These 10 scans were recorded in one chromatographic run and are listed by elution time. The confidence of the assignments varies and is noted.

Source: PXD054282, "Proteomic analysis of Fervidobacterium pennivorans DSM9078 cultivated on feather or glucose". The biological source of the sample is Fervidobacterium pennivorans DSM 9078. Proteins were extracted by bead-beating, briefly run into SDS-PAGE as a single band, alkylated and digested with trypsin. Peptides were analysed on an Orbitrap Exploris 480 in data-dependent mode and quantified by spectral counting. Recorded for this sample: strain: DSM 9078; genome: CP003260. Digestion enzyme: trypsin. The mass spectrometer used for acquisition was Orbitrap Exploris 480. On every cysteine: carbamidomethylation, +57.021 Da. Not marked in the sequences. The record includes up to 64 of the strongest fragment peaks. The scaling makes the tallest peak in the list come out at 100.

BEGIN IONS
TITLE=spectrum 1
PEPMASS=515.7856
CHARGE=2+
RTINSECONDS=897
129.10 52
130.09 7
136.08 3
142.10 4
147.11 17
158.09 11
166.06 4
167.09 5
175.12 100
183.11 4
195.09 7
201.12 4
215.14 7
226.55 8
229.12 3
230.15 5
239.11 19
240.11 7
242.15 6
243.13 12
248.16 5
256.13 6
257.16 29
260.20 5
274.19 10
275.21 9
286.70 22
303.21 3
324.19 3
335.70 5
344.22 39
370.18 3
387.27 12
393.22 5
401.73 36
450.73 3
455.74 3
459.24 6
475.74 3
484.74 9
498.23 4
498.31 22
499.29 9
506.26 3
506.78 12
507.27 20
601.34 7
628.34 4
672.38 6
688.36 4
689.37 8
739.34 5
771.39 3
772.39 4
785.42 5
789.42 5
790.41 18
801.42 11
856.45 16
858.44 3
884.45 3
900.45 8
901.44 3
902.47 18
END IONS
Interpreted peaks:
* 175.12 = y1
* 507.27 = precursor-NH3 2+
* 902.47 = y9
* 856.45 = b9
* 506.78 = precursor-H2O 2+
* 801.42 = y8
* 158.09 = y1-NH3
* 601.34 = y6
* 672.38 = y7
* 242.15 = int GIA
* 393.22 = b8 2+
* 785.42 = b8
* 230.15 = b2
* 884.45 = y9-H2O
Peptide: KTEAANGIAR, confident
Share of listed intensity explained: 32% | Protein's organism: Fervidobacterium pennivorans | Termini: one end was not made by the enzyme | Residues whose order the peaks leave open: A5-I8

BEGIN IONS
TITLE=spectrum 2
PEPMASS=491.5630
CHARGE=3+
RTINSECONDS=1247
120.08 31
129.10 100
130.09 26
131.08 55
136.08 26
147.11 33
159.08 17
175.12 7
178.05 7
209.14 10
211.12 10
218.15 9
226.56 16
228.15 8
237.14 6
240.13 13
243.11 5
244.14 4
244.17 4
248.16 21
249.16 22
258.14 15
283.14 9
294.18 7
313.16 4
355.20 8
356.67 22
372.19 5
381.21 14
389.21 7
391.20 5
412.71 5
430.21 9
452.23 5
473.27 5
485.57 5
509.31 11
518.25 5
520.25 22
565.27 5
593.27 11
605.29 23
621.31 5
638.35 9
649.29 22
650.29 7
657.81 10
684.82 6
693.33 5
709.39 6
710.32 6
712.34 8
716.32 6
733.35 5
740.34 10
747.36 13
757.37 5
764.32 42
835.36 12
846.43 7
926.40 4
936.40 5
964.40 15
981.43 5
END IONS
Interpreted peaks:
* 129.10 = y1-H2O
* 131.08 = a2
* 147.11 = y1
* 120.08 = immonium F
* 136.08 = immonium Y
* 130.09 = y1-NH3
* 605.29 = y5
* 649.29 = y10-NH3 2+
* 159.08 = b2
* 258.14 = y2-NH3
* 593.27 = b5
* 740.34 = b6
* 657.81 = y10 2+
* 430.21 = b4
* 712.34 = a6
* 389.21 = y3
* 716.32 = y6-NH3
* 684.82 = y11-NH3 2+
* 565.27 = a5
* 693.33 = y11 2+
* 733.35 = y6
* 518.25 = y4
* 372.19 = y3-NH3
Peptide: SADRYFQSENQK, confident
Share of listed intensity explained: 52% | Protein's organism: Fervidobacterium pennivorans | Termini: one end was not made by the enzyme | Residues whose order the peaks leave open: D3-R4, N10-Q11

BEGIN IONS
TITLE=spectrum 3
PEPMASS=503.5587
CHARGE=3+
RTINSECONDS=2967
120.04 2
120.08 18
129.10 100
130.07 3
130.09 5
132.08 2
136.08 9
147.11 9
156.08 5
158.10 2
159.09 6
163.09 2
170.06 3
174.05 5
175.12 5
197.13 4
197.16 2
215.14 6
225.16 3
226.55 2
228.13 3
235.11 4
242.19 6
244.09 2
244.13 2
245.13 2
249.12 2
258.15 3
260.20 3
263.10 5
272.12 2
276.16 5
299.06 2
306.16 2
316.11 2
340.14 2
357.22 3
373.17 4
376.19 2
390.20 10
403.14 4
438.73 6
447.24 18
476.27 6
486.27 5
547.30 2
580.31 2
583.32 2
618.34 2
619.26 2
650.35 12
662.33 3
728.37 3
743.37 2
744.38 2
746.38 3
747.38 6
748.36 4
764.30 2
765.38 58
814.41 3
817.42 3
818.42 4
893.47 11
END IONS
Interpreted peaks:
* 120.08 = immonium F
* 476.27 = y4
* 175.12 = y1
* 662.33 = y6
* 547.30 = y5
* 306.16 = y2
* 158.10 = y1-NH3
Peptide: GGTHMSFEDAGIMR, likely

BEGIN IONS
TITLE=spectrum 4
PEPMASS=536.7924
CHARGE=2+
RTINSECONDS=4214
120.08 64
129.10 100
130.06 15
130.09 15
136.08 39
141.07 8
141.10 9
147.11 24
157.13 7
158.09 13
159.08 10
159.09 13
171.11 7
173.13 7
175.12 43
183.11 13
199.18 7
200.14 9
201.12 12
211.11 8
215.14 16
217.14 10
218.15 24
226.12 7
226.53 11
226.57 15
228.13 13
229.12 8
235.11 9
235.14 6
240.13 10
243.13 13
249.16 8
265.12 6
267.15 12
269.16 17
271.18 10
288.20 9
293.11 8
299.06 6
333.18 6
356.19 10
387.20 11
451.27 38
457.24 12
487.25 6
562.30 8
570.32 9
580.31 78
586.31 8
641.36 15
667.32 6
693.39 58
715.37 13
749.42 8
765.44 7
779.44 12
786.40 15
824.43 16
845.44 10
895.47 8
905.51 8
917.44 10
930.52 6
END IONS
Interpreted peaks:
* 120.08 = immonium F
* 269.16 = y2
* 641.36 = y6
* 228.13 = b2
* 457.24 = y4
* 267.15 = b3-H2O
* 845.44 = y8
* 356.19 = y3
* 200.14 = a2
* 570.32 = y5
* 211.11 = b2-NH3
Peptide: LNGFAITSHL, probable
Share of listed intensity explained: 18% | Protein's organism: Fervidobacterium pennivorans | Termini: one end was not made by the enzyme | Residues whose order the peaks leave open: L1-N2, G3-F4, H9-L10

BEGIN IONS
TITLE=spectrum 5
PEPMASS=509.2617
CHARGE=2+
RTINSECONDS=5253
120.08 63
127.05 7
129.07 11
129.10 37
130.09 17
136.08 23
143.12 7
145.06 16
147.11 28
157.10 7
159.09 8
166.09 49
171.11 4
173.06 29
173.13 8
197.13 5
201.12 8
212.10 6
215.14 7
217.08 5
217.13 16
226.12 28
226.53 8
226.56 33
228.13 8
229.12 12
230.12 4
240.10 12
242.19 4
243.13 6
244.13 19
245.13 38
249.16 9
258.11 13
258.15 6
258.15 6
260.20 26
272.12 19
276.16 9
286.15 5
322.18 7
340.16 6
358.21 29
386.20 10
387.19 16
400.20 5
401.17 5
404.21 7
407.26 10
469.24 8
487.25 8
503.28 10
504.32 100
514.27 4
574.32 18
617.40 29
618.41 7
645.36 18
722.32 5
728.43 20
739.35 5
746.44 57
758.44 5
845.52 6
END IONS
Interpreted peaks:
* 120.08 = immonium F
* 166.09 = y1
* 159.09 = immonium W
* 400.20 = b3
* 739.35 = b7
* 286.15 = b2
* 722.32 = b7-NH3
Peptide: WVNPQGGLF, possible

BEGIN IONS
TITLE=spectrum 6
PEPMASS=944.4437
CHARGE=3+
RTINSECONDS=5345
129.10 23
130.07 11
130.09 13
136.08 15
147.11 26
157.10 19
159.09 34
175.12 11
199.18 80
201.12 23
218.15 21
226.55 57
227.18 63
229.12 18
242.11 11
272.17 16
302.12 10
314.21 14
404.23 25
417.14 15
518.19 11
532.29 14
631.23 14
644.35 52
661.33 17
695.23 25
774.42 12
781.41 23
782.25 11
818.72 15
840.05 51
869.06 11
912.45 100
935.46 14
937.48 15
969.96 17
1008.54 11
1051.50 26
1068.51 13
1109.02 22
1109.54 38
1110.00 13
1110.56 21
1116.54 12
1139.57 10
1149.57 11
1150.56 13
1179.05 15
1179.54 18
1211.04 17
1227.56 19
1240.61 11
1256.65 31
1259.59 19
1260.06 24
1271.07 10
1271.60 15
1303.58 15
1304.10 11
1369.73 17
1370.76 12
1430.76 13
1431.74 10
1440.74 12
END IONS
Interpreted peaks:
* 912.45 = y15 2+
* 199.18 = a2
* 227.18 = b2
* 840.05 = y21 3+
* 159.09 = immonium W
* 1051.50 = y17 2+
* 147.11 = y1
* 404.23 = y3
* 695.23 = int PGM(+15.99)DYD
* 129.10 = y1-H2O
* 201.12 = y2-NH3
* 1109.02 = y18 2+
* 218.15 = y2
* 1227.56 = y21-CH4SO 2+
* 1259.59 = y21 2+
* 1211.04 = y20 2+
* 969.96 = y16 2+
* 661.33 = y5
* 417.14 = int PGM(+15.99)D
* 937.48 = y7
* 136.08 = immonium Y
* 532.29 = y4
* 314.21 = b3
* 1068.51 = y8
* 130.09 = y1-NH3
* 774.42 = y6
* 1240.61 = y10
* 242.11 = int SPG
* 869.06 = y22 3+
* 302.12 = int PGM(+15.99)
* 1139.57 = y9
Peptide: LLSPGM(+15.99)DYDPMRAQTAMYIEQWAK, probable
Share of listed intensity explained: 57% | Protein's organism: Fervidobacterium pennivorans | Termini: one end was not made by the enzyme | Residues whose order the peaks leave open: G5-M6, P10-Q14

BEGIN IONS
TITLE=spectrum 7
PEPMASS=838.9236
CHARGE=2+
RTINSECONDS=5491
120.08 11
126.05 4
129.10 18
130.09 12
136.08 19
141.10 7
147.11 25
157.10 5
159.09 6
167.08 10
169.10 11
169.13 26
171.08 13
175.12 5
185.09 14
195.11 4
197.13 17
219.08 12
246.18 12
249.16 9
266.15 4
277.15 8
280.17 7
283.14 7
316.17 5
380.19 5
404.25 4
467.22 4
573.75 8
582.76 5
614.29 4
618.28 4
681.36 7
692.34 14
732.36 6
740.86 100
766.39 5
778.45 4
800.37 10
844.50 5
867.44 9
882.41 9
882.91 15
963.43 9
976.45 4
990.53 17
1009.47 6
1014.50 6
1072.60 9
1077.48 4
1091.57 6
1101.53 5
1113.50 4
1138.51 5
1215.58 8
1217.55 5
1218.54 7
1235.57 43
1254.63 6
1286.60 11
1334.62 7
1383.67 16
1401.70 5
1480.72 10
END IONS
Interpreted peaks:
* 740.86 = y13 2+
* 169.13 = a2
* 147.11 = y1
* 136.08 = immonium Y
* 129.10 = y1-H2O
* 197.13 = b2
* 1383.67 = y12
* 692.34 = y12 2+
* 130.09 = y1-NH3
* 246.18 = y2
* 120.08 = immonium F
* 169.10 = int PA
* 1286.60 = y11
* 1480.72 = y13
* 867.44 = y7
* 1215.58 = y10
* 681.36 = y6
* 283.14 = int PAN
* 141.10 = int PA-CO
* 159.09 = immonium W
* 732.36 = y13-NH3 2+
* 1014.50 = y8
* 1101.53 = y9
* 380.19 = int PPAN
* 404.25 = y4
* 266.15 = int PPA
* 614.29 = int PPANSF
* 195.11 = int PP
* 467.22 = int PPANS
Peptide: PVPPANSFWYNSAVK, confident
Share of listed intensity explained: 57% | Protein's organism: Fervidobacterium pennivorans | Termini: one end was not made by the enzyme | Residues whose order the peaks leave open: P1-V2, Y10-N11, S12-A13

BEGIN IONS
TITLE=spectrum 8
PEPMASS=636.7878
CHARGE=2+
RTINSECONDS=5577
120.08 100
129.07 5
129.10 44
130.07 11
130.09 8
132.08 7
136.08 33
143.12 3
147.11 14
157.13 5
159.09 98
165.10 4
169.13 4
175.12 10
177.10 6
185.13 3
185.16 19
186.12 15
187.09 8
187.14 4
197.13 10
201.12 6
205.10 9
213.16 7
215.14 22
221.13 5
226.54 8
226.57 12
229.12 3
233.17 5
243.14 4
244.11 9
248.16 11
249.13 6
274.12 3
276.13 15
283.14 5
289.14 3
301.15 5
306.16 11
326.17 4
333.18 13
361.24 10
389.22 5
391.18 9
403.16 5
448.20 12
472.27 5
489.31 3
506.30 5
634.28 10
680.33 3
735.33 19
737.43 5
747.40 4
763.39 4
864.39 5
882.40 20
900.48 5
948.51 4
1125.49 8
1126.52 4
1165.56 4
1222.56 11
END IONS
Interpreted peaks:
* 120.08 = immonium F
* 159.09 = immonium W
* 882.40 = y7
* 735.33 = y6
* 186.12 = int GK
* 333.18 = y3
* 448.20 = y4
* 634.28 = y5
* 391.18 = b3
* 205.10 = b2
* 244.11 = int GW
* 187.09 = b2-H2O
* 177.10 = a2
* 249.13 = int FT
* 301.15 = int DGK
* 221.13 = int FT-CO
* 864.39 = y7-H2O
* 403.16 = int TWD
Peptide: FGWFTWDGKE, confident
Share of listed intensity explained: 48% | Protein's organism: Fervidobacterium pennivorans | Termini: one end was not made by the enzyme | Residues whose order the peaks leave open: F1-G2, G8-E10

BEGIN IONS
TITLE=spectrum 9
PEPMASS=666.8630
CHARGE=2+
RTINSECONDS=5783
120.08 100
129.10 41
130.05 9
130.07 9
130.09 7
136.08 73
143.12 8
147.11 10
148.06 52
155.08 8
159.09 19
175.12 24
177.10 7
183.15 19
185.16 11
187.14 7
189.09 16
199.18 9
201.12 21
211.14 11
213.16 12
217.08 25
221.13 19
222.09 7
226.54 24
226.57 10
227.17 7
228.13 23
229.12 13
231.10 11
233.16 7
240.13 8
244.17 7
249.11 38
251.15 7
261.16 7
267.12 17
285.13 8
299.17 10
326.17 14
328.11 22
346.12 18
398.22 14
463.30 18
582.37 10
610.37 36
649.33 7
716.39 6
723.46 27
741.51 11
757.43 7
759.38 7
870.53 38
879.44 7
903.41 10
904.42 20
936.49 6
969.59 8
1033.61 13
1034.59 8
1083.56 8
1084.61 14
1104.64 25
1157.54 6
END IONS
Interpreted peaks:
* 120.08 = immonium F
* 148.06 = y1
* 870.53 = b7
* 249.11 = y2
* 610.37 = b5
* 723.46 = b6
* 346.12 = y3-H2O
* 463.30 = b4
* 1084.61 = b9
* 398.22 = int IHF
* 213.16 = b2
* 231.10 = y2-H2O
* 185.16 = a2
* 130.05 = y1-H2O
* 969.59 = b8
Peptide: VLIHFIFVDTE, confident
Share of listed intensity explained: 37% | Protein's organism: Fervidobacterium pennivorans | Termini: one end was not made by the enzyme | Residues whose order the peaks leave open: V1-L2, I3-H4

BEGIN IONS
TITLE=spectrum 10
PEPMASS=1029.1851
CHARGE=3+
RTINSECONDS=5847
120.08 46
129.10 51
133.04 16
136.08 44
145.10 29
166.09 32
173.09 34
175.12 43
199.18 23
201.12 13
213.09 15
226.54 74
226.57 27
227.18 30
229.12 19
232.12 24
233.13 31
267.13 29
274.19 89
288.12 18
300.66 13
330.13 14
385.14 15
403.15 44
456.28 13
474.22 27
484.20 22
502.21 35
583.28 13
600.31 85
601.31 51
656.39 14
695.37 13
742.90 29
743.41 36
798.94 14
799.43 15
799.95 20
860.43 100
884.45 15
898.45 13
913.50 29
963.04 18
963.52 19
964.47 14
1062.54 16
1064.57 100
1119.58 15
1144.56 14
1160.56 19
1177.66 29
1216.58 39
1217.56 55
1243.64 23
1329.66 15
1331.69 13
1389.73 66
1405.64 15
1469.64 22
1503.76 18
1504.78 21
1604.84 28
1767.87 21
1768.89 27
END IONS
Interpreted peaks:
* 1064.57 = y9
* 1389.73 = y12
* 120.08 = immonium F
* 136.08 = immonium Y
* 403.15 = b4
* 175.12 = y1
* 502.21 = b5
* 173.09 = b2
* 145.10 = a2
* 1177.66 = y10
* 1604.84 = y14
* 474.22 = a5
* 484.20 = b5-H2O
* 288.12 = b3
* 1062.54 = y18 2+
* 884.45 = y15 2+
* 385.14 = b4-H2O
* 330.13 = int DDV
* 583.28 = b6-H2O
* 456.28 = int KDVI
* 695.37 = y12 2+
Peptide: TADDVVFTLNEIYTNPDIPSSYKDVIR, probable
Share of listed intensity explained: 35% | Protein's organism: Fervidobacterium pennivorans | Termini: one end was not made by the enzyme | Residues whose order the peaks leave open: T1-A2, V6-L9, N10-I12, T14-N15, P16-D17, P19-I26